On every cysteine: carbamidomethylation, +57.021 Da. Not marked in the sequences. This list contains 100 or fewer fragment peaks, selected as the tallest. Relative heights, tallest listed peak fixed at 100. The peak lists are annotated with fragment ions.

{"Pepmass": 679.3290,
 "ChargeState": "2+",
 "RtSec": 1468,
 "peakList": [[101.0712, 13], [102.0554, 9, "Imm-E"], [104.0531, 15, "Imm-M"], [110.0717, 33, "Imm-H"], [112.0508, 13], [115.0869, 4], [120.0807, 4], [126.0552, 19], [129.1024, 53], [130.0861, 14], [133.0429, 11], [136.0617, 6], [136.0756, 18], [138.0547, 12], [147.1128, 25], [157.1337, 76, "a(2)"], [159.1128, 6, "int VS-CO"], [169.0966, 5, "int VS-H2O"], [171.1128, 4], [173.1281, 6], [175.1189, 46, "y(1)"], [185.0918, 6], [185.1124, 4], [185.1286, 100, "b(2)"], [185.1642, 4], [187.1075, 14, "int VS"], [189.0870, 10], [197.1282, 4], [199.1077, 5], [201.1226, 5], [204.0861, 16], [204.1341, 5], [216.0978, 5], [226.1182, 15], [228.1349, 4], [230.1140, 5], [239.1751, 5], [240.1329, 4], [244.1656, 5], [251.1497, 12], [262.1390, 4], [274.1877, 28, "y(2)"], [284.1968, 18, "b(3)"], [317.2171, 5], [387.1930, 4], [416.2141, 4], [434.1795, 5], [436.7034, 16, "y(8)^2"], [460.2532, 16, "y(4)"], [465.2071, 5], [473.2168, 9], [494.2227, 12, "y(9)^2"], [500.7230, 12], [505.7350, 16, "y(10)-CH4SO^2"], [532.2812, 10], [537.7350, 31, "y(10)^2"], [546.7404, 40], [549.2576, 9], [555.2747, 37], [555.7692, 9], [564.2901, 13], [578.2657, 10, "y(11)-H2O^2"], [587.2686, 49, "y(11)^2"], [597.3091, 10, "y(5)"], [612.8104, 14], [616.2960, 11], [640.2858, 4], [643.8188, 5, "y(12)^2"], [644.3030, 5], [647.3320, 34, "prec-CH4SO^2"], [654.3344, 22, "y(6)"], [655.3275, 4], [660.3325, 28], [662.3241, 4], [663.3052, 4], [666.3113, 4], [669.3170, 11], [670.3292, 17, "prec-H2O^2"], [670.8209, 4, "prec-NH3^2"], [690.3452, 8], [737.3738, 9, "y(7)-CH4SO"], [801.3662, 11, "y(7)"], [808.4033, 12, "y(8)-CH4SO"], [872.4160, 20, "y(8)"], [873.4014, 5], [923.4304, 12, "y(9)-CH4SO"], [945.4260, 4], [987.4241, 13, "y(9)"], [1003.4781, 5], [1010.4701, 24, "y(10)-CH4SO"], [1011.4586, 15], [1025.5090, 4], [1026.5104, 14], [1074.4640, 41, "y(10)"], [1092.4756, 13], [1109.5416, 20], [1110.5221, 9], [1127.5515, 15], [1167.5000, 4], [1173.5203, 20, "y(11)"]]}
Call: AIVSDAM(+15.99)GHGEVR (confidence 0.99)
PTMs: oxidation on M7 | Elemental formula: C55H92N18O20S | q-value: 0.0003 | Protein's organism: Giardia intestinalis | Order taken from the database: G10-E11

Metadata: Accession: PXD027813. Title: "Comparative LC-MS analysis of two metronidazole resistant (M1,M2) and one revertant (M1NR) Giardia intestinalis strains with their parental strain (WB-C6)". The sample was obtained from Giardia lamblia ATCC 50803. Sample conditions: material: trophozoite cells; medium: TYI-S-33; strain: WB-C6; genotype: parental, metronidazole sensitive. The digesting enzyme was trypsin. Acquisition: HCD on Q Exactive Plus.